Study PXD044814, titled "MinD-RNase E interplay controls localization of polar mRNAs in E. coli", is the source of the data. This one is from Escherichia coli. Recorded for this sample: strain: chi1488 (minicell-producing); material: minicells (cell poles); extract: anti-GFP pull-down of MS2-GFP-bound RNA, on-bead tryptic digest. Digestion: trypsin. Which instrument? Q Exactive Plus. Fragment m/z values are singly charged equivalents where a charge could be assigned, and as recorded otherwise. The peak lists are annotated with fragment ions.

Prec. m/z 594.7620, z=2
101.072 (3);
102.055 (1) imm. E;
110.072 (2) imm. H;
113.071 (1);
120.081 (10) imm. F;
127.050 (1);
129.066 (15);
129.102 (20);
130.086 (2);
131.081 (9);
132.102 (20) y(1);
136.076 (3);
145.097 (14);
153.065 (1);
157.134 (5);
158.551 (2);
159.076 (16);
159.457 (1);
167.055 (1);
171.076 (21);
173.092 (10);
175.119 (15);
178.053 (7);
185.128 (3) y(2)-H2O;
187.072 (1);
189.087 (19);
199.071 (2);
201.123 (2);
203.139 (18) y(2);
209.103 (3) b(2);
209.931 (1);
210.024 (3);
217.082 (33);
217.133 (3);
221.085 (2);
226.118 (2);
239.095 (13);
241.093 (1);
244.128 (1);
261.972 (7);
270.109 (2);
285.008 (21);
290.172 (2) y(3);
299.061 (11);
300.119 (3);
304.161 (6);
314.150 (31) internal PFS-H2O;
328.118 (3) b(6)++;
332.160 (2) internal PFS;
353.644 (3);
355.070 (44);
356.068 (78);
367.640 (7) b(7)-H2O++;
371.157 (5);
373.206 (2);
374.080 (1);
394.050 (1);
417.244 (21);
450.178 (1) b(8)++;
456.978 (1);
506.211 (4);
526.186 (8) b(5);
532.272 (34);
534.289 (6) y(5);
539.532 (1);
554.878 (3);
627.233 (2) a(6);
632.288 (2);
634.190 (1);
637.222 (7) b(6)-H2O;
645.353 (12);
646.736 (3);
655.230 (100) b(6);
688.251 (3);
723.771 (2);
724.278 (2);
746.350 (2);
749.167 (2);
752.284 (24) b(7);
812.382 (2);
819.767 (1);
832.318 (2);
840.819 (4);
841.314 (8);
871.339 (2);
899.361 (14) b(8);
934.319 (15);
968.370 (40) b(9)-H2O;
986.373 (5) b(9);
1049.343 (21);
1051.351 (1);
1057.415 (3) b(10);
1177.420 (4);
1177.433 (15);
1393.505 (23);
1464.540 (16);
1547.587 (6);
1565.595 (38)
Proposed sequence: HASDDEPFSAL
Confidence in the match: secure
Mods: none; Theoretical neutral mass: 1187.5095 Da; Precursor mass error: -0.0 ppm; Share of listed intensity explained: 32%; Cleavages seen: 7 of 10; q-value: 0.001; From protein: Elongation factor G (fusA, P0A6N0); Residues: 310-320; Measured neutral mass: 1187.509 Da; Cleavage: one end was not made by the enzyme; Order taken from the database: H1-A2, S3-D5